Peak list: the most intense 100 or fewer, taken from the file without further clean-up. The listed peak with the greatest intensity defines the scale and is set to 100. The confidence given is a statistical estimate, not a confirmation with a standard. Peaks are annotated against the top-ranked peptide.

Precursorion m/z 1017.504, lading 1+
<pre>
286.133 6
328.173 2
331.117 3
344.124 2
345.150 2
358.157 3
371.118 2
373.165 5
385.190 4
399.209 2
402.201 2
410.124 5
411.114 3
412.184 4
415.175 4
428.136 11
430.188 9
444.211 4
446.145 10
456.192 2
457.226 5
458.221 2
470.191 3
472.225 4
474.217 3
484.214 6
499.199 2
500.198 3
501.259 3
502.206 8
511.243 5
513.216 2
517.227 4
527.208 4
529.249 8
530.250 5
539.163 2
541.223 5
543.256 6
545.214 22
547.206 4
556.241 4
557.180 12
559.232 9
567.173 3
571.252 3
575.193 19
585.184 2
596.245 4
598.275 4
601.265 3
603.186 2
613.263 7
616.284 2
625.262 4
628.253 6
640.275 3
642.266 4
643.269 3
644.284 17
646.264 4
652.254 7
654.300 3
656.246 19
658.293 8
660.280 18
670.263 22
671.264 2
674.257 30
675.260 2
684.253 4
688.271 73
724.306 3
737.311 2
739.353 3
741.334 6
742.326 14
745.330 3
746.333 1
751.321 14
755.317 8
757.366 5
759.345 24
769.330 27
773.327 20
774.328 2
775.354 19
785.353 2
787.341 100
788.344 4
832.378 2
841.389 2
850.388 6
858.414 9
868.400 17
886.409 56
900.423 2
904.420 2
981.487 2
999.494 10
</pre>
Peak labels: 904.420 -> y9; 358.157 -> b3; 415.175 -> b4; 502.206 -> b5; 559.232 -> b6; 688.271 -> b7; 787.341 -> b8; 886.409 -> b9; 757.366 -> y8-H2O; 541.223 -> b6-H2O; 670.263 -> b7-H2O; 769.330 -> b8-H2O; 868.400 -> b9-H2O; 474.217 -> a5; 660.280 -> a7; 759.345 -> a8; 858.414 -> a9; 999.494 -> precursor-H2O; 286.133 -> int. GEV; 331.117 -> int. GSGE; 373.165 -> int. SGEV; 671.264 -> b7-H2O iso1; 788.344 -> b8 iso1
First choice: IEDGSGEVVL
Probability: 99%
Mods: none; Elemental formula: C43H72N10O18; Calculated mass: 1016.5026 Da; Explained intensity: 48%; Taxon: Homo sapiens

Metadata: Sample origin: Homo sapiens. Measurement was carried out with no protease digestion. Note that the instrument was Bruker Daltonics timsTOF series.